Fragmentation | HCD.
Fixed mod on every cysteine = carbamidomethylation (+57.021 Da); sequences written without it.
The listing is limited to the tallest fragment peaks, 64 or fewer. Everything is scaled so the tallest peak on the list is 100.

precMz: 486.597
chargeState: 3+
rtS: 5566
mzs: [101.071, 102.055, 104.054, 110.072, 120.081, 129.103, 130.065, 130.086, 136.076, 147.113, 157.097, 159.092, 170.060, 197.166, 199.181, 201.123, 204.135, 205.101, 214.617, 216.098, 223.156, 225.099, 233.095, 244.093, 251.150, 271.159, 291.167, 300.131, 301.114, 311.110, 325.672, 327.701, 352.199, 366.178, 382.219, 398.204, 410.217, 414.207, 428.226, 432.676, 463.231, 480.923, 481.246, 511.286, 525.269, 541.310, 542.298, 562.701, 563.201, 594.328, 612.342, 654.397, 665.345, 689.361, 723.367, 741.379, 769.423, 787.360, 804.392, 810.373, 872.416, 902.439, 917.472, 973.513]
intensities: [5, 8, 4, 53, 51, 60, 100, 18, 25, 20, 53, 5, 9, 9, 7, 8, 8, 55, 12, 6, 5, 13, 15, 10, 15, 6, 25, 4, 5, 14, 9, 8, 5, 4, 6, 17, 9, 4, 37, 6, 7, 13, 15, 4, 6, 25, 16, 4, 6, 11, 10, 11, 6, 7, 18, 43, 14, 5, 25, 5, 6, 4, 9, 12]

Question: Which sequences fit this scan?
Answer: KINEGFDLLHSGK
Assignment confidence: near certain, 99%

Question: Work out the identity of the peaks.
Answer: 102.06 -> imm E; 110.07 -> imm H; 120.08 -> imm F; 129.10 -> y1-H2O; 130.09 -> y1-NH3; 147.11 -> y1; 204.14 -> y2; 214.62 -> y4²⁺; 271.16 -> y5²⁺; 291.17 -> y3; 301.11 -> NEG internal; 327.70 -> y6²⁺; 410.22 -> y4-H2O; 428.23 -> y4; 480.92 -> p-NH3³⁺; 525.27 -> b5-NH3; 541.31 -> y5; 542.30 -> b5; 654.40 -> y6; 665.35 -> y12²⁺; 689.36 -> b6; 769.42 -> y7; 787.36 -> b7-NH3; 804.39 -> b7; 917.47 -> b8; 973.51 -> y9